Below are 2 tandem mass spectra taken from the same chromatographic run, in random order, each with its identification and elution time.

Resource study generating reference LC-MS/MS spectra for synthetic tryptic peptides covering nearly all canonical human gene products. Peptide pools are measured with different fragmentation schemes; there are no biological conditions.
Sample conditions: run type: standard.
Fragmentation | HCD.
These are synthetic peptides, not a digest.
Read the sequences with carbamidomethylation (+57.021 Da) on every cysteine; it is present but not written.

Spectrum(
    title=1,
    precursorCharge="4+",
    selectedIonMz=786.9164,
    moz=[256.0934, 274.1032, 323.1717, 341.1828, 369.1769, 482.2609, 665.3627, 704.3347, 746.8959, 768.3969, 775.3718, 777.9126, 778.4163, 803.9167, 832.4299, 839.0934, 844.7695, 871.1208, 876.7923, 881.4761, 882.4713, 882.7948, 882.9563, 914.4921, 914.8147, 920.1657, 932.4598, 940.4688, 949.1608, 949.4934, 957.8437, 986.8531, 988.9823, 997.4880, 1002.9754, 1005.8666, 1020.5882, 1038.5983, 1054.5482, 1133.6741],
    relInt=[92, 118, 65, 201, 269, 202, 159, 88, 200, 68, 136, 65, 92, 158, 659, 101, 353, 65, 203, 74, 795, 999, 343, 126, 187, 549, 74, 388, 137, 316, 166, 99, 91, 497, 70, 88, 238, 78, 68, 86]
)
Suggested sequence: EGSLLIRPTALNDTGNYTVRVVAGNETQR
How sure: 0.99
Could also be: none found
Fragment assignments:
704.33: y6
775.37: y7
665.36: y12 2+
746.90: y13 2+
803.92: y14 2+
832.43: y15 2+
882.96: y16 2+
940.47: y17 2+
997.49: y18 2+
844.77: y23 3+
882.47: y24 3+
920.17: y25 3+
957.84: y26 3+
986.85: y27 3+
1005.87: y28 3+
274.10: b3
1038.60: b10
914.49: b26 3+
988.98: y18-NH3 2+
256.09: b3-H2O
369.18: b4-H2O
482.26: b5-H2O
1020.59: b10-H2O
1133.67: b11-H2O
Retention time: 40.6 min

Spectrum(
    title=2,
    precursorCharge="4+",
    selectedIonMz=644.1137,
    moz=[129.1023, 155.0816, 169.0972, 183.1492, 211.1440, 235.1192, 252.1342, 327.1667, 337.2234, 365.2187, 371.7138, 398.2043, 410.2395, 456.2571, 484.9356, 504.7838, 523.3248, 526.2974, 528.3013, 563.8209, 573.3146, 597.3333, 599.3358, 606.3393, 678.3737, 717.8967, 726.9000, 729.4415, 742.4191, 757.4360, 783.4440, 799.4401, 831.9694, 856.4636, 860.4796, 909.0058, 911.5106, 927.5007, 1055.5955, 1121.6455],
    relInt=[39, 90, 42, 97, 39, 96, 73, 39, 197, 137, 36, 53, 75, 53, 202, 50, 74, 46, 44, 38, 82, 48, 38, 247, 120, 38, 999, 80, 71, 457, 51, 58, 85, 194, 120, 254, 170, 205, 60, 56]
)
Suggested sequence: PHPLGAALPGPLPASAAKAGGPGASALAR
How sure: 0.99
Could also be: none found
Fragment assignments:
742.42: y8
371.71: y8 2+
799.44: y9
856.46: y10
927.50: y11
1055.60: y12
528.30: y12 2+
563.82: y13 2+
599.34: y14 2+
678.37: y16 2+
726.90: y17 2+
484.94: y17 3+
783.44: y18 2+
831.97: y19 2+
860.48: y20 2+
909.01: y21 2+
606.34: y21 3+
235.12: b2
573.31: b6
757.44: b8
911.51: b10
456.26: b10 2+
504.78: b11 2+
1121.65: b12
717.90: y17-H2O 2+
729.44: a8
155.08: internal-PG
169.10: internal-PA
183.15: internal-PL-CO
211.14: internal-PL
252.13: internal-PGP
327.17: internal-PASA
365.22: internal-LPGP
398.20: internal-PASAA
410.24: internal-PLGAA
523.32: internal-PLGAAL
526.30: internal-PASAAK
Retention time: 36.9 min